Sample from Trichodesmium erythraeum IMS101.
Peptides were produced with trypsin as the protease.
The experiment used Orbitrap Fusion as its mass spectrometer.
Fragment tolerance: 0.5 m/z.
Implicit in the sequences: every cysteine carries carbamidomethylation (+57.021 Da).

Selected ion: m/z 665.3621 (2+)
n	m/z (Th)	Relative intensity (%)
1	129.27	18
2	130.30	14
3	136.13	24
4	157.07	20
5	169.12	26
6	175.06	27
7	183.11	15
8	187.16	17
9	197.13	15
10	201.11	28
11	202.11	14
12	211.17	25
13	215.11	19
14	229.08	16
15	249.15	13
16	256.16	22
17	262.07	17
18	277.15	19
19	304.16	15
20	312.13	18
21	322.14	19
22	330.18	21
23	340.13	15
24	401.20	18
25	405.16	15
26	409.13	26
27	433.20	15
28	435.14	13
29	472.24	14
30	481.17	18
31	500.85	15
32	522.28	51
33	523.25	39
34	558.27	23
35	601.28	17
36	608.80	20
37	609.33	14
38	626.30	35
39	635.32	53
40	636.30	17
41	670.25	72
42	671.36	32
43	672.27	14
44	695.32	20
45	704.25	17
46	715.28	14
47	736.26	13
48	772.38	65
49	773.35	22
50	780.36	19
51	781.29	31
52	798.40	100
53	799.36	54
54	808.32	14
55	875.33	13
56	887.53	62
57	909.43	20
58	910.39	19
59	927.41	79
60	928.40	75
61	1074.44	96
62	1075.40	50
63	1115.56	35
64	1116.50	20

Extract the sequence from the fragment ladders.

From precursor m/z 665.3621 and charge 2+, the neutral mass comes to 1328.710 Da.

Take water plus a proton (19.018) as the start and read the y series from the C-terminus:
y1 175.06: +156.04 = R
y2 262.07: +87.01 = S
y3 409.13: +147.06 = F
y4 522.28: +113.15 = L/I
y5 635.32: +113.04 = L/I
y6 772.38: +137.06 = H
y7 887.53: +115.15 = D
y9 1115.56: +228.03 = possibly D + L/I, or E + V, or M + P, or N + N
Subtract the last y ion from the whole peptide (MH+): 214.16 = possibly D + V, or L/I + T

b-ion ladder, read starting at the N-terminus, from a single proton (1.007):
b2 215.11: +214.10 = possibly D + V, or L/I + T
b3 330.18: +115.07 = D
b5 558.27: +228.09 = possibly D + L/I, or E + V, or M + P, or N + N
b6 695.32: +137.05 = H
b7 808.32: +113.00 = L/I

Between the cleavages of b 330.18 and y 887.53, by the precursor mass: 113.01 = L/I

These steps get as far as {214.10}DLDHLLFSR, leaving the gaps open. I and L are not distinguished.

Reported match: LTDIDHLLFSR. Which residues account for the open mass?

Gap 214.10 -> LT (214.132)
Whole peptide: calculated 1328.709 Da, measured 1328.710.

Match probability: 99%
Fragment assignments:
y1-H2O 157.07
y1 175.06
a2 187.16
b2-H2O 197.13
b2 215.11
y2 262.07
b3-H2O 312.13
b3 330.18
y3 409.13
y8++ 500.85
y4 522.28
b5 558.27
y10++ 608.80
y5 635.32
y5 M+1 636.30
b6 695.32
y6 772.38
y6 M+1 773.35
a7 780.36
b7 808.32
y7 887.53
y9 1115.56
y9 M+1 1116.50